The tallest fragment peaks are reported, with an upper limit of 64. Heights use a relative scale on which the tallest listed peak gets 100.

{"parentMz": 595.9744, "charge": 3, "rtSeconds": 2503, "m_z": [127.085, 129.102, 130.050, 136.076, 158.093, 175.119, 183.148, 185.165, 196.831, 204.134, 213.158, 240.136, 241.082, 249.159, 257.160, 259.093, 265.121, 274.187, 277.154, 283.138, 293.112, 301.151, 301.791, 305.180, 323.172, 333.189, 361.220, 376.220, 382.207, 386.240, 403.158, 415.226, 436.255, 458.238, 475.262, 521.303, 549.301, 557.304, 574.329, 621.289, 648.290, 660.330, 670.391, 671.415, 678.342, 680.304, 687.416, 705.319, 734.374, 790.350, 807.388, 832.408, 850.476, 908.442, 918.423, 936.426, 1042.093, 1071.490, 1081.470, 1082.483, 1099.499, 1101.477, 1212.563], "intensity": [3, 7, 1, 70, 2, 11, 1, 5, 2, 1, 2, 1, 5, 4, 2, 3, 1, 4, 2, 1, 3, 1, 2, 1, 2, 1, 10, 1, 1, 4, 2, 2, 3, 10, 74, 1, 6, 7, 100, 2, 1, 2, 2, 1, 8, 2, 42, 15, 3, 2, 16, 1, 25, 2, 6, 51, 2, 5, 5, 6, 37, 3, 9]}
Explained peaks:
y5: 574.33
y4: 475.26
imm Y: 136.08
b8: 936.43
y6: 687.42
b9: 1099.50
y7: 850.48
b7: 807.39
y1: 175.12
y4-NH3: 458.24
y3: 361.22
b10: 1212.56
b6: 678.34
y5-NH3: 557.30
b8-H2O: 918.42
b9-NH3: 1082.48
b5: 549.30
b9-H2O: 1081.47
a9: 1071.49
internal EE-H2O: 241.08
internal LV-CO: 185.17
b4: 386.24
internal YL-CO: 249.16
y2: 274.19
internal EE: 259.09
internal YE: 293.11
y2-NH3: 257.16
internal LV: 213.16
internal YL: 277.15
y6-NH3: 670.39
y1-NH3: 158.09
b6-H2O: 660.33
b7-NH3: 790.35
internal YLV: 376.22
internal VNS: 301.15
a5: 521.30
internal VNS-H2O: 283.14
Candidate: KGTVYEEEYLVNSVR
P(correct): 0.99
Runners-up: none in contention
Modifications: none
Molecular formula: C79H124N20O27
Share of listed intensity explained: 89%
Cleavages seen: 11 of 14
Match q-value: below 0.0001
Protein: Elongator complex protein 1 (SMACR_06237, A0A8S8ZUJ7)
Protein's organism: Sordaria macrospora
Measured neutral mass: 1784.901 Da

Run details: The biological source of the sample is Sordaria macrospora. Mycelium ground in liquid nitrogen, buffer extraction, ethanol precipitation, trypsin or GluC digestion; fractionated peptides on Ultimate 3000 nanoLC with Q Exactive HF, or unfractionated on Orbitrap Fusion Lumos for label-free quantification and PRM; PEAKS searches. Sample details: strain: R19027 (wild type); genotype: wild type; genome: PRJNA391581; material: mycelium; time: 7 days; medium: BMM liquid medium; method: trypsin digestion, pH 8. Peptides were generated by digestion with trypsin.